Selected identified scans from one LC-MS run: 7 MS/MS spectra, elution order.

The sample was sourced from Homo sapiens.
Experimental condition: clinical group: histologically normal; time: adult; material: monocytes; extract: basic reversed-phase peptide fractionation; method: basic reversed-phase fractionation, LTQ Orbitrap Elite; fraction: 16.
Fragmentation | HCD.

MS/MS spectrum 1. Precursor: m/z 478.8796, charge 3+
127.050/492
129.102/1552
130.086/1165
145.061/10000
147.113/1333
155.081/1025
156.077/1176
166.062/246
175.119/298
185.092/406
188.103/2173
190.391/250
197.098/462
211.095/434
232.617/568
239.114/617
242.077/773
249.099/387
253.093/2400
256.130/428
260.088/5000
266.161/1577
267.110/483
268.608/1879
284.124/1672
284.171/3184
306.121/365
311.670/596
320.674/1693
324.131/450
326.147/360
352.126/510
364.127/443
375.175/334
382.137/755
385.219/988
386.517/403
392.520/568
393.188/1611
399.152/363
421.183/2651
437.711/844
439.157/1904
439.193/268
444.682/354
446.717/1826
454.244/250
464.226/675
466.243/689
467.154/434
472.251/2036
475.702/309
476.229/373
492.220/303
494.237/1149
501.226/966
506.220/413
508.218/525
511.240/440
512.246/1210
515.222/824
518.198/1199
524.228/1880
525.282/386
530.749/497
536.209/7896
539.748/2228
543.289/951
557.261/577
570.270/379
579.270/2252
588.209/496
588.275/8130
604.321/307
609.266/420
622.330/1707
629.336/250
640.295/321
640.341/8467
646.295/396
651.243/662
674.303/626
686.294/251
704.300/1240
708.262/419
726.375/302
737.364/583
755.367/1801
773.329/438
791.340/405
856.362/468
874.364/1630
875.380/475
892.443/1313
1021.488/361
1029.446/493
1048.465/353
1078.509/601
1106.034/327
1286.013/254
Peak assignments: [(127.050, "b2-H2O"), (129.102, "y1-H2O"), (130.086, "y1-NH3"), (145.061, "b2"), (147.113, "y1"), (155.081, "int(PG)"), (239.114, "int(TH)"), (242.077, "b3-H2O"), (249.099, "int(EH-H2O)"), (253.093, "int(HD)"), (256.130, "int(PAS)"), (260.088, "b3"), (266.161, "y2-H2O"), (267.110, "int(EH)"), (284.124, "int(PGE)"), (284.171, "y2"), (306.121, "int(GEH-H2O)"), (311.670, "y6-H2O++"), (320.674, "y6++"), (324.131, "int(GEH)"), (326.147, "int(STH)"), (364.127, "int(EHD-H2O)"), (382.137, "int(EHD)"), (385.219, "y3"), (392.520, "y11+++"), (399.152, "int(DPGE)"), (421.183, "int(PGEH)"), (437.711, "y8-H2O++"), (439.157, "int(GEHD)"), (446.717, "y8++"), (454.244, "y4-H2O"), (472.251, "y4"), (494.237, "int(PASTH)"), (511.240, "y9++"), (525.282, "y5-H2O"), (530.749, "y10-H2O++"), (536.209, "int(PGEHD)"), (539.748, "y10++"), (543.289, "y5"), (579.270, "y11-H2O++"), (588.275, "y11++"), (622.330, "y6-H2O"), (640.341, "y6"), (674.303, "y13++"), (737.364, "y7-H2O"), (755.367, "y7")]
Candidate: SGDPGEHDPASTHK 0.99
Precursor error: -0.1 ppm | Measured neutral mass: 1433.617 Da

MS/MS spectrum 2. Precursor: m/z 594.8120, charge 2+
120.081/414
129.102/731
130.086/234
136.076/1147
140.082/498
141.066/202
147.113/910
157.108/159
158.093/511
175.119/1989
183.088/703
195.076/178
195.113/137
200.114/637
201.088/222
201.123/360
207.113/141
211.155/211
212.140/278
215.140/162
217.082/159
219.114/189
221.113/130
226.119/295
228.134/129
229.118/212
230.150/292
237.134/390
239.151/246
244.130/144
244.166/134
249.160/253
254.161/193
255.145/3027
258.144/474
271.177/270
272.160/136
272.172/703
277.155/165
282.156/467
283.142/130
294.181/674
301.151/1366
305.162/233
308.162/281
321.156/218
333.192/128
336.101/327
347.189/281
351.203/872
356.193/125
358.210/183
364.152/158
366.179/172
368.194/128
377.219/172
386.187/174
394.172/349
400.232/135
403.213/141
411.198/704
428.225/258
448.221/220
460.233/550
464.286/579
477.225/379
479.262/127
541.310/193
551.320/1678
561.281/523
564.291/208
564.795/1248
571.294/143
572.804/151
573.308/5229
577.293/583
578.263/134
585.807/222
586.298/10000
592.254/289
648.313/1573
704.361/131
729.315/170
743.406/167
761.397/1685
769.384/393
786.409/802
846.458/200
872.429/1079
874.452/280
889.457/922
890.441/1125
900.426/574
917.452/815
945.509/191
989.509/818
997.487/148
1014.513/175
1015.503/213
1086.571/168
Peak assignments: [(157.108, "y1-H2O"), (158.093, "y1-NH3"), (175.119, "y1"), (200.114, "b1"), (201.123, "int(LS)"), (229.118, "int(VE)"), (254.161, "y2-H2O"), (255.145, "y2-NH3"), (272.172, "y2"), (282.156, "b2-NH3"), (356.193, "b6-H2O++"), (386.187, "y3-NH3"), (400.232, "a3"), (403.213, "y3"), (411.198, "b3-NH3"), (428.225, "b3"), (460.233, "y4"), (541.310, "b4"), (561.281, "y5"), (585.807, "precursor-H2O++"), (586.298, "precursor-NH3++"), (648.313, "y6"), (761.397, "y7"), (769.384, "b7-NH3"), (786.409, "b7"), (872.429, "y8-H2O"), (889.457, "a8"), (890.441, "y8"), (900.426, "b8-NH3"), (917.452, "b8"), (989.509, "y9"), (1014.513, "b9")]
Candidate: (carb)-RVELSTGMPR 0.99
Precursor error: +1.1 ppm | Measured neutral mass: 1187.609 Da

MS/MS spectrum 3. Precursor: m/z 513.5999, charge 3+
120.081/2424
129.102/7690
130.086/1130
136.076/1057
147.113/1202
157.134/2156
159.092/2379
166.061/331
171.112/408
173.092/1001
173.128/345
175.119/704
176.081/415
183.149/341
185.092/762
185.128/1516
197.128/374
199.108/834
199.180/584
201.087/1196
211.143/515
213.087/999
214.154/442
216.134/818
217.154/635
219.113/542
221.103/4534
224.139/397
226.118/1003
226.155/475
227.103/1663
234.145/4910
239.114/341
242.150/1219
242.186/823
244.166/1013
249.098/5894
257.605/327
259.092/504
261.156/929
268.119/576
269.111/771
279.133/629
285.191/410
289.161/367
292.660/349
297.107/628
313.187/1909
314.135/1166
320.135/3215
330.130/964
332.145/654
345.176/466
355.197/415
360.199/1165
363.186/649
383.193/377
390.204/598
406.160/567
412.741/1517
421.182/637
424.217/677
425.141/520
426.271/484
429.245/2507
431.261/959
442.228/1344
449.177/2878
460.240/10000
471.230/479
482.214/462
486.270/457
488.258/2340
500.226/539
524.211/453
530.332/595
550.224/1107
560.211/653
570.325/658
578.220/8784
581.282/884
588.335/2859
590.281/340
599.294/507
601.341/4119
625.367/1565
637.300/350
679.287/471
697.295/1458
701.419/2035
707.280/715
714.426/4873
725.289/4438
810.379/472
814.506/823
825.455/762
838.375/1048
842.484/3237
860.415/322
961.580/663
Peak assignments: [(120.081, "immonium F"), (129.102, "y1-H2O"), (130.086, "y1-NH3"), (147.113, "y1"), (173.092, "y3-H2O++"), (199.108, "int(PE-CO)"), (201.087, "int(AE)"), (216.134, "y2-H2O"), (221.103, "a2"), (226.155, "int(KP)"), (227.103, "int(PE)"), (234.145, "y2"), (242.186, "int(IK)"), (249.098, "b2"), (259.092, "int(EE)"), (314.135, "int(PES)"), (320.135, "b3"), (330.130, "int(AEE)"), (345.176, "y3-H2O"), (355.197, "int(KPE)"), (363.186, "y3"), (390.204, "int(EFL)"), (406.160, "int(EEF)"), (421.182, "a4"), (442.228, "y4-H2O"), (449.177, "b4"), (460.240, "y4"), (550.224, "a5"), (560.211, "b5-H2O"), (570.325, "y5-H2O"), (578.220, "b5"), (588.335, "y5"), (697.295, "a6"), (701.419, "y6"), (707.280, "b6-H2O"), (725.289, "b6"), (810.379, "a7"), (814.506, "y7"), (838.375, "b7"), (961.580, "y8")]
Candidate: (pyro)-QHAEEFLIKPESK 0.99
Precursor error: +0.1 ppm | Measured neutral mass: 1537.778 Da

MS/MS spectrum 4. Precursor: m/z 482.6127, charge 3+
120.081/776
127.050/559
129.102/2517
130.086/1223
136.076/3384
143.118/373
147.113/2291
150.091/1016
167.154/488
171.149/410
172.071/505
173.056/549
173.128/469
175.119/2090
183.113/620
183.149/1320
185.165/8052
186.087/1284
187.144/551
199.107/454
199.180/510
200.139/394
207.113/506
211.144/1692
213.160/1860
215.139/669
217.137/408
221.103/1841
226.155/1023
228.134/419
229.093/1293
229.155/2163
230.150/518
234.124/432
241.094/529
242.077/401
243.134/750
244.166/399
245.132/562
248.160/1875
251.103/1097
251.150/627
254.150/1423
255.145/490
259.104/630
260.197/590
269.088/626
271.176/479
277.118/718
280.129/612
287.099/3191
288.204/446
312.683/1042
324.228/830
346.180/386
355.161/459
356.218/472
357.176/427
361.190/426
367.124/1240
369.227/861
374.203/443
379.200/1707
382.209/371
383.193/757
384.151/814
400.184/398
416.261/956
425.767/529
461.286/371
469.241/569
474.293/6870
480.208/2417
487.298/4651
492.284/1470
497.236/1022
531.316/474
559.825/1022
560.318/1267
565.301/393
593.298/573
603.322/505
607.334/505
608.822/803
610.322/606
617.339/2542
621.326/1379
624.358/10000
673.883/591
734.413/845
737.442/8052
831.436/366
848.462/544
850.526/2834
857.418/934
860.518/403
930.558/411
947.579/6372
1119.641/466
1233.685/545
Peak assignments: [(172.071, "int(GN)"), (173.056, "int(N(deam)G)"), (175.119, "y1"), (183.149, "int(PL-CO)"), (185.165, "a2"), (211.144, "int(PL)"), (213.160, "b2"), (251.150, "int(LH)"), (271.176, "y2-NH3"), (287.099, "int(N(deam)GN)"), (288.204, "y2"), (312.683, "y5++"), (324.228, "int(PLL)"), (369.227, "y6++"), (382.209, "int(GNPL)"), (384.151, "int(N(deam)GNP)"), (400.184, "int(LN(deam)GN)"), (416.261, "y3"), (425.767, "y7++"), (461.286, "int(PLLH)"), (474.293, "y8++"), (487.298, "y4"), (531.316, "y9++"), (559.825, "y10++"), (607.334, "y5-NH3"), (608.822, "y11-NH3++"), (617.339, "y11++"), (624.358, "y5"), (673.883, "y12++"), (737.442, "y6"), (850.526, "y7"), (930.558, "y8-NH3"), (947.579, "y8")]
Candidate: VLN(deam)GNPLLHAQLR 0.90; else VLNGN(deam)PLLHAQLR 0.05
Precursor error: +0.8 ppm | Measured neutral mass: 1444.816 Da

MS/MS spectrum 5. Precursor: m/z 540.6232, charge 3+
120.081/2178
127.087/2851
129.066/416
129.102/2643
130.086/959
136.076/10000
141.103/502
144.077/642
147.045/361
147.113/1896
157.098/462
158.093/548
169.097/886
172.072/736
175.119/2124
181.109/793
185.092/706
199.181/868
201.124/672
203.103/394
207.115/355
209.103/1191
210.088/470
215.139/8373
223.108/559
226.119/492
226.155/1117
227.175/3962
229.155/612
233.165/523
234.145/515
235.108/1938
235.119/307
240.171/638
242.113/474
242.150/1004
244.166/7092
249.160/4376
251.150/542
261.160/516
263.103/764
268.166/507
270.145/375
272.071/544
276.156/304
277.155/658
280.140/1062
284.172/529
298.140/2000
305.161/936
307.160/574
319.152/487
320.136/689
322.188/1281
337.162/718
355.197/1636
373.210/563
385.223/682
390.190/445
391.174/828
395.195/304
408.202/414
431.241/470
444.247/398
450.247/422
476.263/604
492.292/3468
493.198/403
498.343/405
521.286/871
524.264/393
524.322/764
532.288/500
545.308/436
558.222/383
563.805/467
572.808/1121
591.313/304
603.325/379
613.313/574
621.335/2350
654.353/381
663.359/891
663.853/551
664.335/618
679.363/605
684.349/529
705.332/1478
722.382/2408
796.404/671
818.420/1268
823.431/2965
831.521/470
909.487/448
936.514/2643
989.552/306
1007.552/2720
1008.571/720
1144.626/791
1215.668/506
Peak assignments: [(120.081, "immonium F"), (136.076, "immonium Y"), (158.093, "y1-NH3"), (175.119, "y1"), (249.160, "a2"), (277.155, "b2"), (280.140, "int(AHA)"), (305.161, "y2-NH3"), (307.160, "b5++"), (322.188, "y2"), (337.162, "int(QAH)"), (408.202, "int(QAHA)"), (450.247, "int(LQAH)"), (492.292, "y4"), (563.805, "y10-H2O++"), (572.808, "y10++"), (603.325, "y5-H2O"), (613.313, "b5"), (621.335, "y5"), (663.359, "y12-H2O++"), (663.853, "y12-NH3++"), (684.349, "b6"), (722.382, "y6"), (823.431, "y7"), (936.514, "y8"), (989.552, "y9-H2O"), (1007.552, "y9"), (1144.626, "y10")]
Candidate: YLQAHALTTEGIFR 0.99
Precursor error: +0.6 ppm | Measured neutral mass: 1618.848 Da

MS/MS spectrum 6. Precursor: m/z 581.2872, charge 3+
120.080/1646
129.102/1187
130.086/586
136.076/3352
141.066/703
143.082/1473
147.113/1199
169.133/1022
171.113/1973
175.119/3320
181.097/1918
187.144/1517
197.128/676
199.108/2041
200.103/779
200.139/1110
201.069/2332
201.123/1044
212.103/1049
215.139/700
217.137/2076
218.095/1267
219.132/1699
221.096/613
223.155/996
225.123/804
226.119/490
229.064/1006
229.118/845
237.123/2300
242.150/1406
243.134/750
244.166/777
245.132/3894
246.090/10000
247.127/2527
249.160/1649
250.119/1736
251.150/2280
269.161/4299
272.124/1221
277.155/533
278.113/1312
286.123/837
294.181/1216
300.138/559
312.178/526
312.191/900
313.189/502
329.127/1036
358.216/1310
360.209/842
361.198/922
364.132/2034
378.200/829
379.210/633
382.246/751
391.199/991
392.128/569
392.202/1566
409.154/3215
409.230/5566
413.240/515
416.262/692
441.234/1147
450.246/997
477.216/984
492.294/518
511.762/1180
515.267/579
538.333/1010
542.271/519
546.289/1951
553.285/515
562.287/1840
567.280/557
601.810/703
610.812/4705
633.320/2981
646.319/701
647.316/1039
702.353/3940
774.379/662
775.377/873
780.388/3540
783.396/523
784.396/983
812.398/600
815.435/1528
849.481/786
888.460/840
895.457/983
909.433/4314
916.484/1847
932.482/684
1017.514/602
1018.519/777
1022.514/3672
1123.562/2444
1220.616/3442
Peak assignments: [(120.080, "immonium F"), (136.076, "immonium Y"), (171.113, "int(PT-CO)"), (175.119, "y1"), (181.097, "int(PT-H2O)"), (187.144, "int(TL-CO)"), (197.128, "int(TL-H2O)"), (199.108, "int(PT)"), (215.139, "int(TL)"), (218.095, "a2"), (225.123, "int(LE-H2O)"), (229.064, "b2-NH3"), (243.134, "int(LE)"), (246.090, "b2"), (249.160, "int(YL-CO)"), (250.119, "int(NY-CO)"), (277.155, "int(YL)"), (278.113, "int(NY)"), (294.181, "int(LPT-H2O)"), (312.178, "y2"), (312.191, "int(LPT)"), (391.199, "int(NYL)"), (392.128, "b3-NH3"), (392.202, "y3-NH3"), (409.154, "b3"), (409.230, "y3"), (441.234, "int(PTLE)"), (511.762, "y8++"), (546.289, "y4"), (553.285, "y9-H2O++"), (562.287, "y9++"), (601.810, "y10-H2O++"), (610.812, "y10++"), (633.320, "y5"), (780.388, "y6"), (909.433, "y7"), (1022.514, "y8"), (1123.562, "y9"), (1220.616, "y10")]
Candidate: MNYLPTLEFSHPHR 0.99
Precursor error: -0.5 ppm | Measured neutral mass: 1740.840 Da

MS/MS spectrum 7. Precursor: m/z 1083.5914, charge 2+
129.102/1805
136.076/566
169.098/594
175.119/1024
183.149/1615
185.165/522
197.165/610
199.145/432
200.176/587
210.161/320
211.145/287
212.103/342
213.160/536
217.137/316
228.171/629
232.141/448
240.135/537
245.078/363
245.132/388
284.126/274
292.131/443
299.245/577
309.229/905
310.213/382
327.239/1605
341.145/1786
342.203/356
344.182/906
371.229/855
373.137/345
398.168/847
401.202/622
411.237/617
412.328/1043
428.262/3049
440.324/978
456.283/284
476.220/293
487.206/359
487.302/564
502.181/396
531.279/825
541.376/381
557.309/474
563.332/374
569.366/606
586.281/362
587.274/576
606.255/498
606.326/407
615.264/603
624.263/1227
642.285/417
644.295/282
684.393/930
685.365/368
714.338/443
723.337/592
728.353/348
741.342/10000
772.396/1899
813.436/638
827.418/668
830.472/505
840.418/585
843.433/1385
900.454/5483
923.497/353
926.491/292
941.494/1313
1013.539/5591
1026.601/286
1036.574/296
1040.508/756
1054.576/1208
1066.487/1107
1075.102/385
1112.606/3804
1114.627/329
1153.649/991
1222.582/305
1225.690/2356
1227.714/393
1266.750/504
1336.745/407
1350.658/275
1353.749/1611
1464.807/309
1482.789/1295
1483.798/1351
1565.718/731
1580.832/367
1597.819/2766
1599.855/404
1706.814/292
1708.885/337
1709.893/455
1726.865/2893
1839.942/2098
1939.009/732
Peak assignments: [(175.119, "y1"), (185.165, "int(VI-CO)"), (199.145, "int(VV)"), (200.176, "a2"), (210.161, "b2-H2O"), (211.145, "b2-NH3"), (213.160, "int(VI)"), (228.171, "b2"), (232.141, "y2"), (245.078, "int(ED)"), (299.245, "a3"), (309.229, "b3-H2O"), (310.213, "b3-NH3"), (327.239, "b3"), (342.203, "int(VIE)"), (373.137, "int(DEQ)"), (411.237, "y4-NH3"), (412.328, "a4"), (428.262, "y4"), (440.324, "b4"), (487.206, "int(IEDE)"), (502.181, "int(EDEQ)"), (557.309, "y5"), (569.366, "b5"), (684.393, "b6"), (685.365, "y6"), (772.396, "y7"), (813.436, "b7"), (843.433, "y8"), (900.454, "y9"), (941.494, "b8"), (1013.539, "y10"), (1036.574, "b9-H2O"), (1054.576, "b9"), (1112.606, "y11"), (1153.649, "b10"), (1225.690, "y12"), (1353.749, "y13"), (1464.807, "b14-NH3"), (1482.789, "y14"), (1483.798, "y14 isotope"), (1597.819, "y15"), (1726.865, "y16"), (1839.942, "y17"), (1939.009, "y18")]
Candidate: KVVIEDEQLVLGASQEPVGR 0.99
Precursor error: -0.4 ppm | Measured neutral mass: 2165.168 Da